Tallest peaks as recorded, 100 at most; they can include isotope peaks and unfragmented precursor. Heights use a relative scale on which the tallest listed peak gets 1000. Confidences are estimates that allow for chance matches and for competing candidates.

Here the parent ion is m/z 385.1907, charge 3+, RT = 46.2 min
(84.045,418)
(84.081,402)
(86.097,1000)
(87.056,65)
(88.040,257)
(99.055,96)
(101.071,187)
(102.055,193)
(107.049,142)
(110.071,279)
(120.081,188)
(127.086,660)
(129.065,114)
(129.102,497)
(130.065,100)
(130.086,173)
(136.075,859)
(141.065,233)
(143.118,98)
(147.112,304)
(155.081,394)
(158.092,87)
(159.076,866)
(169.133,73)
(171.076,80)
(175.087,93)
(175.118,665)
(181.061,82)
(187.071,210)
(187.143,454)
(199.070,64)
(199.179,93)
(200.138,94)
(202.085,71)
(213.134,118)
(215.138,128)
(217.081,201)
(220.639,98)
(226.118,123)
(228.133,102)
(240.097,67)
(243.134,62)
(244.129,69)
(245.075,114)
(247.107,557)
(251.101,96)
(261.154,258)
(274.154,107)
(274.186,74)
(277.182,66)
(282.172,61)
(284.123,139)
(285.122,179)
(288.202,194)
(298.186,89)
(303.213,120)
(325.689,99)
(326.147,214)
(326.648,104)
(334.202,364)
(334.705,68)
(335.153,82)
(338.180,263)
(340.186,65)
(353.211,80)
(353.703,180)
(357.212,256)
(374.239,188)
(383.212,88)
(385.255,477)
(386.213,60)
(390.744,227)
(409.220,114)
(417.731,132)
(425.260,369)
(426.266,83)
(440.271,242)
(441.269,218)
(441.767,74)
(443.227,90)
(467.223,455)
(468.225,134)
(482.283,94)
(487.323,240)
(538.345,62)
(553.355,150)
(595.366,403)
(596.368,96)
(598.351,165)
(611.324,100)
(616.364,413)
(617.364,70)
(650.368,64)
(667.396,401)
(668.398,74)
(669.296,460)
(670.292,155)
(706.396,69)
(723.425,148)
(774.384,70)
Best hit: DADEQGIHIR
Est. probability: 0.99
Error: -1.8 ppm; From protein: Protein SNQ2 (SNQ2, P32568); Location: 117-126; Organism: Saccharomyces cerevisiae; Neutral mass: 1152.550 Da
Marked peaks: 175.118 (y1), 288.202 (y2), 425.260 (y3), 213.134 (y3^2), 538.345 (y4), 595.366 (y5), 298.186 (y5^2), 723.425 (y6), 187.071 (b2), 158.092 (y1-17), 706.396 (y6-17), 353.703 (y6-17^2), 417.731 (y7-18^2), 88.040 (a1), 159.076 (a2), 84.045 (Imm-E-18), 86.097 (Imm-L/I), 101.071 (Imm-Q), 102.055 (Imm-E), 110.071 (Imm-H), 426.266 (y3 isotope), 596.368 (y5 isotope)

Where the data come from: Species: Saccharomyces cerevisiae. The protease here was trypsin. The data come from Q Exactive.